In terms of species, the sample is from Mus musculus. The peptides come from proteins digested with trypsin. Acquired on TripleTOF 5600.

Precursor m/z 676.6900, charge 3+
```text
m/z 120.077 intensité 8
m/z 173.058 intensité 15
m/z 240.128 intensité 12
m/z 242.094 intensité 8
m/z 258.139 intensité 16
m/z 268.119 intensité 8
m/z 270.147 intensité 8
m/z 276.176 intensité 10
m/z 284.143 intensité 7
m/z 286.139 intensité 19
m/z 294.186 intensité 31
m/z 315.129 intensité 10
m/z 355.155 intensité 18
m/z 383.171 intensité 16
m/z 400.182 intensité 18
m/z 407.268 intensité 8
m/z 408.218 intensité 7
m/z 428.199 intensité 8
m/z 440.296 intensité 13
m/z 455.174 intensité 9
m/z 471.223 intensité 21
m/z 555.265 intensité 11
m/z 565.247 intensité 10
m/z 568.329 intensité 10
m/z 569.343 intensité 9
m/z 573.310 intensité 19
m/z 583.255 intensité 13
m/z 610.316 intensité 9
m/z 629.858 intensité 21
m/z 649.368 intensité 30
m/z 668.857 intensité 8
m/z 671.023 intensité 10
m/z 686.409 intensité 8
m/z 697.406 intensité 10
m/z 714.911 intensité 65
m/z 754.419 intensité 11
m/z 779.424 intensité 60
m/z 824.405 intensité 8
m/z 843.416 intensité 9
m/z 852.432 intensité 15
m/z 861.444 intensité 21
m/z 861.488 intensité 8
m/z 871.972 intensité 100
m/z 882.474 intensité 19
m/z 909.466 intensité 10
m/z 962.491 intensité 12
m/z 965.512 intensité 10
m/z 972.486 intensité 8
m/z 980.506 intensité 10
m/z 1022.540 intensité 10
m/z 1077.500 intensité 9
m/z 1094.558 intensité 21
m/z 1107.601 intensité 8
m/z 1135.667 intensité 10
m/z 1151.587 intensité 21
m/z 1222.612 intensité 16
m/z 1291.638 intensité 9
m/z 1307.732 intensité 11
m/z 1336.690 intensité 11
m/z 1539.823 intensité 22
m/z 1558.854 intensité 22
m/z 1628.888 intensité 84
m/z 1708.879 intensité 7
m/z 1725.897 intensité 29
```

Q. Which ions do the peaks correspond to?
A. 294.186 = y(2) +FK, 407.268 = y(3) +I, 649.368 = y(6) +AGN, 861.444 = y(8) +PD, 573.310 = y(10)(2+) +RQ, 629.858 = y(11)(2+) +L, 714.911 = y(13)(2+) +GL, 779.424 = y(14)(2+) +E, 1628.888 = y(15) +A, 871.972 = y(16)(2+) +N, 173.058 = b(2) +DG, 286.139 = b(3) +L, 400.182 = b(4) +N, 471.223 = b(5) +A, 972.486 = y(9)-17, 1539.823 = y(14)-18, 1725.897 = y(16)-17, 1022.540 = b(10)-17, 671.023 = precursor-17(3+), 315.129 = int. NAE

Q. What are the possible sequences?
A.
* DGLNAEGLLRQPDAGNIFK, probability 0.99